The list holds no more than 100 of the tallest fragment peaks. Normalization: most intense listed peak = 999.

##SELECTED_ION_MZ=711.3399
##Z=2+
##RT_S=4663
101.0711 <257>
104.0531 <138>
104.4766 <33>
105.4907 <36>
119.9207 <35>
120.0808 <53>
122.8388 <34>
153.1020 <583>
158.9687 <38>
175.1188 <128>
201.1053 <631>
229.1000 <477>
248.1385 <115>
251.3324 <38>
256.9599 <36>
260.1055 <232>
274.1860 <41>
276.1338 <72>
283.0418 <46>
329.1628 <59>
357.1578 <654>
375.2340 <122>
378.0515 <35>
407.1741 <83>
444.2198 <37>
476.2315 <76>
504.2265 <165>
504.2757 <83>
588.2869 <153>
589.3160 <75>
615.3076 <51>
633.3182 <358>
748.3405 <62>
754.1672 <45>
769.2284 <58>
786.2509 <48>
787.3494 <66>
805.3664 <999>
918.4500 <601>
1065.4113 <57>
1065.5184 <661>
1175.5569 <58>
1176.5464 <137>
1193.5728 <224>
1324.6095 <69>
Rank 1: PMQFLGDEETVR
P(correct): 99%
Modified residues: none
Chemical formula: C61H96N16O21S
Calculated monoisotopic mass: 1420.6657 Da
Backbone bonds with an ion: 11 of 11
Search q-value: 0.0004
Precursor neutral mass: 1420.665 Da
Annotation:
- 101.0711: imm(Q)
- 104.0531: imm(M)
- 120.0808: imm(F)
- 175.1188: y1
- 201.1053: a2
- 229.1000: b2
- 248.1385: int QF-CO
- 260.1055: int MQ
- 274.1860: y2
- 276.1338: int QF
- 329.1628: a3
- 357.1578: b3
- 375.2340: y3
- 407.1741: int MQF
- 476.2315: a4
- 504.2265: b4
- 504.2757: y4
- 588.2869: y10-H2O^2
- 615.3076: y5-H2O
- 633.3182: y5
- 748.3405: y6
- 787.3494: y7-H2O
- 805.3664: y7
- 918.4500: y8
- 1065.5184: y9
- 1175.5569: y10-H2O
- 1176.5464: y10-NH3
- 1193.5728: y10
- 1324.6095: y11

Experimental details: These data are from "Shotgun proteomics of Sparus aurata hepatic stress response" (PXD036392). The analysed material came from Sparus aurata. Sample conditions: material: liver; trial: net handling; time: 45 days. The digesting enzyme was trypsin. Run on Q Exactive.